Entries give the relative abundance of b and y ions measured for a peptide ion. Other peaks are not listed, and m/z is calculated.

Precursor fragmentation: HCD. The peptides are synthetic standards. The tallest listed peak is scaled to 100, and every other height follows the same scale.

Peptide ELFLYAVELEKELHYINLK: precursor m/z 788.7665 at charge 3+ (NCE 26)
(147.11, 2) = y1, (243.13, 28) = b2, (260.20, 1) = y2,
(374.24, 4) = y3, (390.20, 23) = b3, (394.23, 3) = y6++,
(450.77, 2) = y7++, (487.32, 3) = y4, (503.29, 6) = b4,
(579.34, 4) = y9++, (643.86, 3) = y10++, (650.39, 5) = y5,
(666.35, 3) = b5, (700.40, 7) = y11++, (737.39, 2) = b6,
(764.92, 14) = y12++, (787.45, 6) = y6, (789.43, 49) = b13++,
(814.46, 27) = y13++, (836.46, 1) = b7, (849.97, 59) = y14++,
(857.96, 1) = b14++, (900.53, 2) = y7, (931.51, 100) = y15++,
(988.05, 44) = y16++, (1029.57, 3) = y8, (1061.58, 54) = y17++,
(1118.12, 2) = y18++, (1157.67, 2) = y9, (1286.71, 2) = y10,
(1399.79, 1) = y11

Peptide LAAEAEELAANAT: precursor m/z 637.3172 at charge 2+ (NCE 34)
(120.07, 54) = y1, (185.13, 100) = b2, (191.10, 32) = y2,
(256.17, 37) = b3, (305.15, 6) = y3, (376.18, 4) = y4,
(385.21, 31) = b4, (456.25, 19) = b5, (560.30, 2) = y6,
(585.29, 31) = b6, (714.33, 73) = b7, (827.41, 28) = b8,
(898.45, 24) = b9, (969.49, 7) = b10, (1154.57, 2) = b12

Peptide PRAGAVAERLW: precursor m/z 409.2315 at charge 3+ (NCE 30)
(191.61, 2) = b4++, (205.10, 8) = y1, (227.13, 5) = b5++,
(254.16, 3) = b2, (276.67, 2) = b6++, (318.18, 2) = y2,
(337.68, 2) = y5++, (382.22, 10) = b4, (453.26, 100) = b5,
(454.76, 9) = b9++, (474.28, 13) = y3, (511.30, 1) = b10++,
(552.33, 22) = b6, (603.32, 37) = y4, (623.36, 3) = b7,
(674.36, 79) = y5, (773.43, 3) = y6

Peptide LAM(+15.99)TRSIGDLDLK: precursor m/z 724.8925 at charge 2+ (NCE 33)
(147.11, 52) = y1, (185.13, 9) = b2, (260.20, 100) = y2,
(332.16, 1) = b3, (375.22, 15) = y3, (481.24, 7) = b9++,
(488.31, 29) = y4, (589.31, 5) = b5, (595.30, 11) = b11++,
(603.33, 2) = y5, (632.83, 2) = y11++, (651.84, 1) = b12++,
(660.36, 8) = y6, (668.35, 6) = y12++, (676.34, 2) = b6,
(773.44, 2) = y7, (789.43, 8) = b7, (846.45, 3) = b8,
(860.47, 5) = y8, (961.48, 33) = b9, (1074.56, 6) = b10,
(1189.59, 74) = b11, (1302.67, 13) = b12